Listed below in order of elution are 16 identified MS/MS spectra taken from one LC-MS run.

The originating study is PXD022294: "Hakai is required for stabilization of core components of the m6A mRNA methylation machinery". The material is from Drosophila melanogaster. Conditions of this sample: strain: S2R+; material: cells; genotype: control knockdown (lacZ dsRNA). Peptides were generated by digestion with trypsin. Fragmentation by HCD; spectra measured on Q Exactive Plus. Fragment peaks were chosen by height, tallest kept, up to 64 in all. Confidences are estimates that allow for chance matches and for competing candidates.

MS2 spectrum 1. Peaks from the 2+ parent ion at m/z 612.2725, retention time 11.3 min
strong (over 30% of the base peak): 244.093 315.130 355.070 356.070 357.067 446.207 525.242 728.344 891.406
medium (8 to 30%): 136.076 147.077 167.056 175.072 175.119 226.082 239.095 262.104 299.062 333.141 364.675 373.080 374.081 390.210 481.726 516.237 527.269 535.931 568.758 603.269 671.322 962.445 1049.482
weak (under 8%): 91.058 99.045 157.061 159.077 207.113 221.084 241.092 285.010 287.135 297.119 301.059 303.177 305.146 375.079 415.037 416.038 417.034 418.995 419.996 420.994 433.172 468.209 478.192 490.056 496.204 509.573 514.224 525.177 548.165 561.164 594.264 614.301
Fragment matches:
imm. Y 136.076
a2 147.077
b2-H2O 157.061
internal SA 159.077
b2 175.072
y1 175.119
b3-H2O 244.093
b3 262.104
y2 303.177
a4 305.146
b4-H2O 315.130
b4 333.141
y7(2+) 364.675
y3 390.210
y8(2+) 446.207
a5 468.209
b5-H2O 478.192
y9(2+) 481.726
b5 496.204
y10-H2O(2+) 516.237
y10(2+) 525.242
y4 527.269
y11(2+) 568.758
prec-H2O(2+) 603.269
y5 614.301
y6 671.322
y7 728.344
y8 891.406
y9 962.445
y10 1049.482
Proposed peptide: SSSAYGGSHSQR
Confidence in the match: secure
Alternative assignments: none found
Mods: none; Mass error: -1.8 ppm

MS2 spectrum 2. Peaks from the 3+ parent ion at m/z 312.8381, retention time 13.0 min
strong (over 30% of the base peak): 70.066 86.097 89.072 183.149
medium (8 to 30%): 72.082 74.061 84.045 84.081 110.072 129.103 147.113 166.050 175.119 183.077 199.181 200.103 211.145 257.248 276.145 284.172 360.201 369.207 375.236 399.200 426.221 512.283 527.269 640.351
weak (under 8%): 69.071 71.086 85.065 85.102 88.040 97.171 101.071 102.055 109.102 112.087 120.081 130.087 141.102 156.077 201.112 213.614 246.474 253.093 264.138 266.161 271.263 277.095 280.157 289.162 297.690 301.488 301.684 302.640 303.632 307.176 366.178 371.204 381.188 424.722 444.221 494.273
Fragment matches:
imm. P 70.066
imm. T 74.061
imm. Q-NH3 84.045
imm. L/I 86.097
imm. Q 101.071
imm. H 110.072
imm. R-NH3 112.087
y1 175.119
b2-NH3 183.077
internal PL-CO 183.149
b2 200.103
internal PL 211.145
y3(2+) 213.614
y6(3+) 246.474
y4(2+) 264.138
y2 289.162
y6-H2O(2+) 360.201
y6(2+) 369.207
y7-NH3(2+) 424.722
y3 426.221
y4 527.269
y5 640.351
Proposed peptide: AQPLTHNR
Confidence in the match: secure
Alternative assignments: none found
Mods: none; Mass error: -1.3 ppm

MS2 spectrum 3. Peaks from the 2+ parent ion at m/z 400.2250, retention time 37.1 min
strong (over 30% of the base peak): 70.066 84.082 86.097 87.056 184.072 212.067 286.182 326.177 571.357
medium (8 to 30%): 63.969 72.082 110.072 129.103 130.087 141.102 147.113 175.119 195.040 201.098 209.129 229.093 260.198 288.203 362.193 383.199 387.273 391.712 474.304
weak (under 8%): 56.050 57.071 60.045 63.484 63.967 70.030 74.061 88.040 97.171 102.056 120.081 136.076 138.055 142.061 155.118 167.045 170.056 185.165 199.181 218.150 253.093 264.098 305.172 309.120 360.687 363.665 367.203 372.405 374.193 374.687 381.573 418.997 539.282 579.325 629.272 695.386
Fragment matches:
imm. S 60.045
imm. P 70.066
imm. V 72.082
imm. L/I 86.097
a1 87.056
y1 175.119
a2 201.098
b2-NH3 212.067
b2 229.093
y5(2+) 286.182
y2 288.203
b3-NH3 309.120
y3 387.273
prec-NH3(2+) 391.712
y4 474.304
y5 571.357
Proposed peptide: NNPSVLR
Confidence in the match: secure
Alternative assignments: none found
Mods: none; Mass error: +0.8 ppm

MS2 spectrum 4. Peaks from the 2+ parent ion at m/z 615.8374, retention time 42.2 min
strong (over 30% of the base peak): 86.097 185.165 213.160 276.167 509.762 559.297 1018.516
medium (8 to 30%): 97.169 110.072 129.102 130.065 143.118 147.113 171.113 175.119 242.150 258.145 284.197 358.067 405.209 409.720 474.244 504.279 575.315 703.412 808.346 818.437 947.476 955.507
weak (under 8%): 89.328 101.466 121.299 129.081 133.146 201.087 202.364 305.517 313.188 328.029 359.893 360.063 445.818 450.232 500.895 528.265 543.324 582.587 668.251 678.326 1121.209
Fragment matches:
imm. L/I 86.097
internal VA-CO 143.118
internal VA 171.113
y1 175.119
a2 185.165
internal AE 201.087
b2 213.160
y2 276.167
b3 284.197
y3 405.209
y7(2+) 409.720
y8(2+) 474.244
y4 504.279
y9(2+) 509.762
b5 528.265
y10(2+) 559.297
y5 575.315
y6 703.412
y7 818.437
y8 947.476
b9 955.507
y9 1018.516
Proposed peptide: IVAEDKAVETR
Confidence in the match: secure
Alternative assignments: none found
Mods: none; Mass error: -1.1 ppm

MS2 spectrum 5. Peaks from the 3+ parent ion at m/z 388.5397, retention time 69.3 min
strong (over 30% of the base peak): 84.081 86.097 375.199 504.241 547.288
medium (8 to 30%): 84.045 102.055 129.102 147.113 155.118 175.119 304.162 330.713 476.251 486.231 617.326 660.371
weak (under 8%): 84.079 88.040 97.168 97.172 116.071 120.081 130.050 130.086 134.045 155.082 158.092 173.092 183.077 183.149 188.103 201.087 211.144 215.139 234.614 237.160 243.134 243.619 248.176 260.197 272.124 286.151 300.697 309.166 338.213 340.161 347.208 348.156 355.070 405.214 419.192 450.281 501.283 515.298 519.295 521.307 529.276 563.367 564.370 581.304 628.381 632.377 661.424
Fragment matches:
imm. E-H2O 84.045
imm. K-NH3 84.081
imm. L/I 86.097
imm. E 102.055
imm. F 120.081
y1-NH3 158.092
internal EA-CO 173.092
y1 175.119
internal EA-H2O 183.077
y3(2+) 188.103
internal EA 201.087
internal LE-CO 215.139
internal LE 243.134
y4-H2O(2+) 243.619
a2 248.176
internal EAA 272.124
y2-H2O 286.151
y2 304.162
y5(2+) 309.166
internal FEA 348.156
y3 375.199
b3 405.214
internal FEAA 419.192
b4 476.251
y4-H2O 486.231
y4 504.241
a5 519.295
b5-H2O 529.276
b5 547.288
y5 617.326
a6 632.377
b6 660.371
Proposed peptide: KFEAALEAER
Confidence in the match: secure
Alternative assignments: none found
Mods: none; Mass error: -0.8 ppm

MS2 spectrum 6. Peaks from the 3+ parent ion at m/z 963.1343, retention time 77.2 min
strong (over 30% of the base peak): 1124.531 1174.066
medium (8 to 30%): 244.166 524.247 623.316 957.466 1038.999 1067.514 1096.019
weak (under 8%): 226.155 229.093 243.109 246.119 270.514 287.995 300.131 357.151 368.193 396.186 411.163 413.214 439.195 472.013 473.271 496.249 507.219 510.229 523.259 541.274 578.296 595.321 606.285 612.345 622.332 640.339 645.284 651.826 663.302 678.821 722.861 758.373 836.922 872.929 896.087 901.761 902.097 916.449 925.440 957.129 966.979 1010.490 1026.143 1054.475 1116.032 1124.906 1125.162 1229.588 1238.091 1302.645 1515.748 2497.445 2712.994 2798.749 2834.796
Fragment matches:
y2-H2O 226.155
internal GGN 229.093
internal NQ 243.109
y2 244.166
internal GNQ 300.131
internal GGNQ 357.151
b5-NH3 396.186
b5 413.214
y5 473.271
b6-H2O 523.259
b6-NH3 524.247
b6 541.274
a7 612.345
b7-H2O 622.332
b7-NH3 623.316
b7 640.339
y13(2+) 651.826
y15(2+) 722.861
y16(2+) 758.373
y19(2+) 872.929
y31(3+) 901.761
y31(3+) M+1 902.097
y20(2+) 916.449
y32(3+) 925.440
prec-H2O(3+) 957.129
prec-NH3(3+) 957.466
y21(2+) 966.979
y22(2+) 1010.490
y23(2+) 1038.999
y24(2+) 1067.514
y25(2+) 1096.019
y26(2+) 1124.531
y27(2+) 1174.066
y28-NH3(2+) 1229.588
y28(2+) 1238.091
y13 1302.645
y16 1515.748
Proposed peptide: LAGGNQVGGGGSTSASAAAAAQSSANRDASAPK
Confidence in the match: probable
Alternative assignments: none found
Mods: none; Mass error: -0.2 ppm

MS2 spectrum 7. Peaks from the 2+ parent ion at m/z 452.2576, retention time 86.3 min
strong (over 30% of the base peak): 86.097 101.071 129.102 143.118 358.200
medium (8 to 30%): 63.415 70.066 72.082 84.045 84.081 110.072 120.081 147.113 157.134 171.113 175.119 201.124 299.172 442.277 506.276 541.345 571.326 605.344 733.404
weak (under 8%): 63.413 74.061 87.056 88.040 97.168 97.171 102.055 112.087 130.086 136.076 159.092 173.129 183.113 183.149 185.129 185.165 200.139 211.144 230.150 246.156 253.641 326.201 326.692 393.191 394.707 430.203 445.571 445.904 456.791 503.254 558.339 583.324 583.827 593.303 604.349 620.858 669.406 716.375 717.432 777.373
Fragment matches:
imm. V 72.082
imm. Q-NH3 84.045
imm. L/I 86.097
imm. Q 101.071
imm. R-NH3 112.087
a2 143.118
b2 171.113
y1 175.119
y2 246.156
y4(2+) 253.641
b3 299.172
y3 393.191
y4-CH4SO 442.277
y4 506.276
y5-CH4SO 541.345
y5 605.344
y6-CH4SO 669.406
y6-NH3 716.375
y6 733.404
Proposed peptide: GLQVLM(+15.99)AR
Confidence in the match: secure
Alternative assignments: none found
Mods: oxidation on M6; Mass error: -0.1 ppm

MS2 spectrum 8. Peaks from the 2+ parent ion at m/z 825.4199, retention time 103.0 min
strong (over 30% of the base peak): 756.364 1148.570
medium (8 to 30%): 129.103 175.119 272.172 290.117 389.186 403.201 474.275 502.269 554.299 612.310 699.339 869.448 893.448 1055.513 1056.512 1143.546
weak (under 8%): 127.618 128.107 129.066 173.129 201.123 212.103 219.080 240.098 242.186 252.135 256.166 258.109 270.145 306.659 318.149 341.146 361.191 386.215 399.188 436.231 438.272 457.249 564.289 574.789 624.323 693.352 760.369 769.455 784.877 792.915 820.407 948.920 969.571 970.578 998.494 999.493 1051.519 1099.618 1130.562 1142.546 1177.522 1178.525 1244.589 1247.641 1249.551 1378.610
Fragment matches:
y1 175.119
b3 256.166
internal AAM(+15.99) 290.117
internal AM(+15.99)V 318.149
internal AAM(+15.99)V 389.186
b4 403.201
b5-CH4SO 438.272
a5 474.275
b5 502.269
y11(2+) 574.789
y12(2+) 624.323
y15-NH3(2+) 760.369
y8 893.448
b11 998.494
b11 M+1 999.493
y10 1051.519
y11-H2O 1130.562
y11 1148.570
y12 1247.641
Proposed peptide: IAAM(+15.99)VPGTPGSVSYQR
Confidence in the match: probable
Alternative assignments: none found
Mods: oxidation on M4; Mass error: +0.6 ppm

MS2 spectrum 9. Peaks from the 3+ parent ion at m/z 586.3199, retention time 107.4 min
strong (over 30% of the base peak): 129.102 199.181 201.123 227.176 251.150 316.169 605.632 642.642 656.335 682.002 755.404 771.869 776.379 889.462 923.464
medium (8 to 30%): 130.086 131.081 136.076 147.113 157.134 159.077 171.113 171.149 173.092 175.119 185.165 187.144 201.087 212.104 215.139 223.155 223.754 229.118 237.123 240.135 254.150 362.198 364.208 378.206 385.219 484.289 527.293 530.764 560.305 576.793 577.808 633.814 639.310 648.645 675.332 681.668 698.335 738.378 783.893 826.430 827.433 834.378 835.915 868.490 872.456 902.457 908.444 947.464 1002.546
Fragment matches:
y1-H2O 129.102
y1-NH3 130.086
y1 147.113
a2 201.123
b2 229.118
b7(2+) 378.206
y5 560.305
b6-NH3 639.310
b6 656.335
y6 675.332
b7-NH3 738.378
b7 755.404
y7 776.379
b8 868.490
y8 889.462
y9 1002.546
Proposed peptide: DIKGQNVLLTDNAEVK
Confidence in the match: secure
Alternative assignments: none found
Mods: none; Mass error: +0.7 ppm

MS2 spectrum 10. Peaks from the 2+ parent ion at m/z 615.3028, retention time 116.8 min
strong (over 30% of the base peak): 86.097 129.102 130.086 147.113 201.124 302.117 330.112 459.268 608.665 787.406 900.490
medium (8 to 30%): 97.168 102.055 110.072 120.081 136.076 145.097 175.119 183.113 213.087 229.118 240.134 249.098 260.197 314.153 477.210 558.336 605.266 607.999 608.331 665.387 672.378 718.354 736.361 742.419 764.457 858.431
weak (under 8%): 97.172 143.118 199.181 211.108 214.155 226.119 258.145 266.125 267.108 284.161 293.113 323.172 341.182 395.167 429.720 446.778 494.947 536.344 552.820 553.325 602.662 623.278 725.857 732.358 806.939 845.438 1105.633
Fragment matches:
imm. L/I 86.097
y1 175.119
a2 302.117
b2 330.112
y4 459.268
y5 558.336
y6 672.378
y7 787.406
y8 900.490
Proposed peptide: TC(+125.05)IDNVGNLR
Confidence in the match: secure
Alternative assignments: none found
Mods: N-ethylmaleimide on C2; Mass error: +3.3 ppm
Probably co-isolated: EVEHQLPDKVEYIIK, 3+, precursor 614.00. Ions: y1 147.113, b2 229.118, y2 260.197, y4 536.344, b5 623.278, y5 665.387, b6 736.361, y6 764.457

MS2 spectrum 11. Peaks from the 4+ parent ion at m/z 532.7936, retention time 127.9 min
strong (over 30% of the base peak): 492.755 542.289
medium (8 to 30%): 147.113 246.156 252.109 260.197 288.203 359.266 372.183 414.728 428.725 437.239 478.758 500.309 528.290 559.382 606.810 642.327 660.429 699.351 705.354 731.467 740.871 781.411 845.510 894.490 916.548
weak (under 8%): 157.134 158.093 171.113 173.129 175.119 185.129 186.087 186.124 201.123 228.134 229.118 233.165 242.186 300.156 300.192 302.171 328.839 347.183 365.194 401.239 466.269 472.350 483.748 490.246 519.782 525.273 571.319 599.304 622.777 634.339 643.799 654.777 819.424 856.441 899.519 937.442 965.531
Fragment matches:
y1 147.113
internal AN-CO 158.093
internal GL 171.113
internal SL-CO 173.129
internal AN 186.087
internal SL 201.123
internal NI 228.134
internal VE 229.118
y2-H2O 242.186
b2 252.109
y2 260.197
b5(2+) 300.156
internal SLV 300.192
internal TSL 302.171
b9(3+) 328.839
b3-H2O 347.183
y3 359.266
b3 365.194
b7(2+) 372.183
internal TSLV 401.239
b8(2+) 428.725
y4 472.350
b9-H2O(2+) 483.748
b14(3+) 490.246
b9(2+) 492.755
prec-H2O(4+) 528.290
b10(2+) 542.289
y5 559.382
b5 599.304
b11(2+) 606.810
b12(2+) 642.327
y6 660.429
b13(2+) 699.351
y7 731.467
y8 845.510
b8 856.441
y9-NH3 899.519
y9 916.548
Proposed peptide: HNIPHSGLQVEANATSLVLK
Confidence in the match: secure
Alternative assignments: none found
Mods: none; Mass error: +0.8 ppm

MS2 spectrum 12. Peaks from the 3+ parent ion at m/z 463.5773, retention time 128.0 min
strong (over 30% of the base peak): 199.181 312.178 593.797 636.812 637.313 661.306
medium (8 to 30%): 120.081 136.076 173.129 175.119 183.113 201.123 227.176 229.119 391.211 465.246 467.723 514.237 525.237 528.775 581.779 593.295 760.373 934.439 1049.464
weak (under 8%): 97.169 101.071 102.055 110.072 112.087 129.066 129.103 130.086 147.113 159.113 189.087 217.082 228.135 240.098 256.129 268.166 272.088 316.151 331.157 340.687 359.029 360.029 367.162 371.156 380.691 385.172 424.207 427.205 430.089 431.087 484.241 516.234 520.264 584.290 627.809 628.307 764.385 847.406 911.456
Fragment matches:
imm. H 110.072
imm. R-NH3 112.087
imm. F 120.081
y1 175.119
a2 199.181
internal LD-CO 201.123
b2 227.176
internal LD 229.119
y2 312.178
internal LDS 316.151
y5(2+) 331.157
y6(2+) 380.691
y7(2+) 424.207
y3 427.205
y8(2+) 467.723
y4 514.237
y9-H2O(2+) 516.234
y9(2+) 525.237
y10(2+) 581.779
y5 661.306
y6 760.373
y7 847.406
y8 934.439
y9 1049.464
Proposed peptide: IILDSSVFSDHR
Confidence in the match: secure
Alternative assignments: none found
Mods: none; Mass error: +0.4 ppm

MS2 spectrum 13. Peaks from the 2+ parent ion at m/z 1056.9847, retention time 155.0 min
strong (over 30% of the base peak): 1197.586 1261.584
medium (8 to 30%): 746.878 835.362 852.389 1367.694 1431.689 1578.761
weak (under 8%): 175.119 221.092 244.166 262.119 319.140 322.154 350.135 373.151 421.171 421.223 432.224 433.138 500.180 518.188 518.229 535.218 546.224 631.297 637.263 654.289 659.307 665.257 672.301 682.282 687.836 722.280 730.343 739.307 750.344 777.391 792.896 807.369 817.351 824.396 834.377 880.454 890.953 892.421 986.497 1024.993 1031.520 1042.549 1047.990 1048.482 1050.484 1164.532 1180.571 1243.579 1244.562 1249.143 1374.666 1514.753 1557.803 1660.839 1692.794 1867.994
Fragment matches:
y1 175.119
b2 221.092
internal NF 262.119
internal NFG 319.140
y2 322.154
b3 350.135
b4 421.171
y3 421.223
internal NFGL 432.224
b5-NH3 518.188
b5 535.218
y11(2+) 631.297
a6 654.289
b6-NH3 665.257
b6 682.282
y12(2+) 687.836
b7-NH3 722.280
b7 739.307
y6 777.391
a8 824.396
b8-H2O 834.377
b8-NH3 835.362
b8 852.389
y7 892.421
y9-CH4SO 986.497
prec-CH4SO(2+) 1024.993
prec-H2O(2+) 1047.990
prec-NH3(2+) 1048.482
y9 1050.484
y10 1164.532
y11-CH4SO 1197.586
y11-H2O 1243.579
y11-NH3 1244.562
y11 1261.584
y13-CH4SO 1367.694
y12 1374.666
y13 1431.689
y14-CH4SO 1514.753
y14 1578.761
y15 1692.794
Proposed peptide: YGEANFGLPNGTDLNEVM(+15.99)R
Confidence in the match: secure
Alternative assignments: none found
Mods: oxidation on M18; Mass error: -1.6 ppm

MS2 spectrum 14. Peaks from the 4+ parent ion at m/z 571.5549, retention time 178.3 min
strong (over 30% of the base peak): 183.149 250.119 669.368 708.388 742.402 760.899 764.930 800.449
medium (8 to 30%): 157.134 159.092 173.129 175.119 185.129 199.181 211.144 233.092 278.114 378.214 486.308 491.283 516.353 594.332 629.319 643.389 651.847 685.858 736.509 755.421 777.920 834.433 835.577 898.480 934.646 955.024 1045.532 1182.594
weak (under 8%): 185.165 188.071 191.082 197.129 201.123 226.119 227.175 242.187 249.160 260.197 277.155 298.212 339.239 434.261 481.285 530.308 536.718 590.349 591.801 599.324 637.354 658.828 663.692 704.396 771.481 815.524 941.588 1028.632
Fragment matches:
y2-H2O 242.187
a2 250.119
y2 260.197
b2 278.114
internal PLK 339.239
y4 434.261
internal PLKF 486.308
y5 491.283
y6 590.349
y10(2+) 591.801
y15(3+) 599.324
y17(3+) 669.368
y7 704.396
y13(2+) 760.899
y8-NH3 800.449
y14(2+) 834.433
y15(2+) 898.480
y16(2+) 955.024
y9 1045.532
y10 1182.594
Proposed peptide: NYPLKFPQLHC(+125.05)LNVGSSIK
Confidence in the match: secure
Alternative assignments: none found
Mods: N-ethylmaleimide on C11; Mass error: +1.0 ppm

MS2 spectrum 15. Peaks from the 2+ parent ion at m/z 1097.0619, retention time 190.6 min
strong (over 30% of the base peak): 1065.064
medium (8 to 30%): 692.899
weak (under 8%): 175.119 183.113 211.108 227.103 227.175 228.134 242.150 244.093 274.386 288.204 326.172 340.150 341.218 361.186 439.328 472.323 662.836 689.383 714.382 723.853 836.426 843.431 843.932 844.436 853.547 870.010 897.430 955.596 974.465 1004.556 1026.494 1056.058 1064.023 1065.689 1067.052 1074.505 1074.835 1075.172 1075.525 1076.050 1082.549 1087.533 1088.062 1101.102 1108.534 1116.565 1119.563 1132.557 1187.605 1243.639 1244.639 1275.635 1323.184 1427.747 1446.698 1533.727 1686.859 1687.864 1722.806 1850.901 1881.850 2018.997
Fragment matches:
y1 175.119
b2-H2O 183.113
y2 288.204
y4 472.323
y13(2+) 692.899
y16(2+) 844.436
y9 955.596
prec-CH4SO(2+) 1065.064
prec-H2O(2+) 1088.062
y16 1687.864
b20 2018.997
Proposed peptide: SLAM(+15.99)SSTDTGRDLAAVEALIR
Confidence in the match: probable
Alternative assignments: none found
Mods: oxidation on M4; Mass error: -0.7 ppm

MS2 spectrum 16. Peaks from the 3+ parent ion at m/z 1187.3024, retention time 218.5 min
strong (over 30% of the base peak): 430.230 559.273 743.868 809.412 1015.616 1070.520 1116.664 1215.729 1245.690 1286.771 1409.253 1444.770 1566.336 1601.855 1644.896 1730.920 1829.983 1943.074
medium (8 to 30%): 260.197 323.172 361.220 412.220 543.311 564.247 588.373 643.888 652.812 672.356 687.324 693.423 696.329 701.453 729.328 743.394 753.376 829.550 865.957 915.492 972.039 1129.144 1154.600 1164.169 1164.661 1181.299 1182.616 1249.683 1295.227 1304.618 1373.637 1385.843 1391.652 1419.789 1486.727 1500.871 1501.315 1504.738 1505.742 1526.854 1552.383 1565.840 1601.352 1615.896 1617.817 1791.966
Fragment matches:
y2 260.197
b4-H2O 412.220
b4 430.230
b5 559.273
y5 588.373
y12(2+) 643.888
b11(2+) 652.812
b6 672.356
b12-H2O(2+) 687.324
y13(2+) 693.423
b12(2+) 696.329
y6 701.453
b7 743.394
b13-H2O(2+) 743.868
b14(2+) 809.412
y7 829.550
b15(2+) 865.957
b16(2+) 915.492
y18(2+) 972.039
y9 1015.616
b9 1070.520
y10 1116.664
y22(2+) 1164.169
y22(2+) M+1 1164.661
prec-H2O(3+) 1181.299
y11 1215.729
y23(2+) 1245.690
y12 1286.771
y24(2+) 1295.227
b11 1304.618
b12-H2O 1373.637
y13 1385.843
b12 1391.652
y25(2+) 1409.253
y26(2+) 1444.770
b13-H2O 1486.727
y14 1500.871
y27(2+) 1501.315
b13 1504.738
b13 M+1 1505.742
y28(2+) 1565.840
y28(2+) M+1 1566.336
y29(2+) 1601.352
y29(2+) M+1 1601.855
y15 1615.896
b14 1617.817
b15 1730.920
b16 1829.983
y18 1943.074
Proposed peptide: (+42.01)-STKAELAC(+125.05)VYASLILVDDDVAVTGEKINTILK
Confidence in the match: secure
Alternative assignments: none found
Mods: acetylation on the N-terminus and N-ethylmaleimide on C8; Mass error: +3.1 ppm